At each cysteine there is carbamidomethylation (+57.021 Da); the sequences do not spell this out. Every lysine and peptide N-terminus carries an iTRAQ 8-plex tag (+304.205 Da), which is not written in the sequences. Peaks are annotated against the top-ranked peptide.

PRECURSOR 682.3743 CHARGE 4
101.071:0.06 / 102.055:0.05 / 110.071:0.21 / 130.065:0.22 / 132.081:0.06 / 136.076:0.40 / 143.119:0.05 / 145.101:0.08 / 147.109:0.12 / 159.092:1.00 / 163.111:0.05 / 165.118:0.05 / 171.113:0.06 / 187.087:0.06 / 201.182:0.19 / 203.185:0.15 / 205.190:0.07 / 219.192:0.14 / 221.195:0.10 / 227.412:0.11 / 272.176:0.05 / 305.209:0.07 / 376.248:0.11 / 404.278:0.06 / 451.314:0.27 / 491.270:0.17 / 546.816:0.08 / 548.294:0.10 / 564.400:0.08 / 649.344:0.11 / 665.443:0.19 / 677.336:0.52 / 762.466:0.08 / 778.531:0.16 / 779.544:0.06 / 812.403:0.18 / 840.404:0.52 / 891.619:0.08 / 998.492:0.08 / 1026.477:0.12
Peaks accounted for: y1 451.31, y2 564.40, y3 665.44, y4 778.53, y5 891.62, b1 376.25, b2 491.27, b3 548.29, b4 677.34, b5 840.40, b6 1026.48, a4 649.34, a5 812.40, internal LG-CO 143.12, internal LG 171.11, imm(Q) 101.07, imm(E) 102.06, imm(H) 110.07, imm(Y) 136.08, imm(W) 159.09, cleaved tag 305.21
Potential peptides:
1) ADGEYWLGLQNM(ox)HLLTLK, 0.99
PTMs: oxidation on M12; Calculated monoisotopic mass: 2725.4723 Da; Share of listed intensity explained: 71%; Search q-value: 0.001; Observed mass: 2725.468 Da; Stretches of unproven order: L7-H13

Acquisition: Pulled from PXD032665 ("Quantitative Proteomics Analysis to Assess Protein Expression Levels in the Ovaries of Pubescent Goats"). Organism(s): Capra hircus. The protease used was trypsin. Acquisition was done on Q Exactive HF.